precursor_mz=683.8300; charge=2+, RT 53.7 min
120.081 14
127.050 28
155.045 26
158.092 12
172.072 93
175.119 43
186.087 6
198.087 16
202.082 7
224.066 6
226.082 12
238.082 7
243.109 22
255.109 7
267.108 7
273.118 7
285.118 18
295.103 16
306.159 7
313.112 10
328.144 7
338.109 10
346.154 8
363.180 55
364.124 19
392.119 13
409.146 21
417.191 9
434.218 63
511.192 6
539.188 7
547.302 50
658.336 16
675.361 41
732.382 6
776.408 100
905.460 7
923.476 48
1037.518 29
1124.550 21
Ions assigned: y1 = 175.12 | y2 = 306.16 | y3 = 363.18 | y4 = 434.22 | y5 = 547.30 | y6 = 675.36 | y7 = 776.41 | y8 = 923.48 | y9 = 1037.52 | y10 = 1124.55 | b2 = 172.07 | b3 = 243.11 | y1-NH3 = 158.09 | y3-NH3 = 346.15 | y4-NH3 = 417.19 | y6-NH3 = 658.34 | y8-H2O = 905.46 | b2-NH3 = 155.05 | b3-NH3 = 226.08 | b4-NH3 = 313.11 | internal NA = 186.09 | internal SN = 202.08 | internal NAS-H2O = 255.11 | internal NAS = 273.12 | Imm-F = 120.08
Sequence: GNASNFTQLAGMR 0.99
Calculated mass: 1365.6459 Da | Share of listed intensity explained: 79% | Bonds covered: 11 of 12 | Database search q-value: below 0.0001 | Protein match: DNA-directed RNA polymerase subunit beta' (rpoC, A0A0B6AHY8) | Protein positions: 736-748 | Species: Priestia megaterium | Residues whose order the peaks leave open: G1-N2

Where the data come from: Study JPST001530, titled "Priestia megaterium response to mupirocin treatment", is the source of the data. Origin (species): Priestia megaterium NBRC 15308 = ATCC 14581. Experimental condition: strain: NBRC 15308 (ATCC 14581). Protease used: trypsin. Tandem mass spectra were obtained on Q Exactive.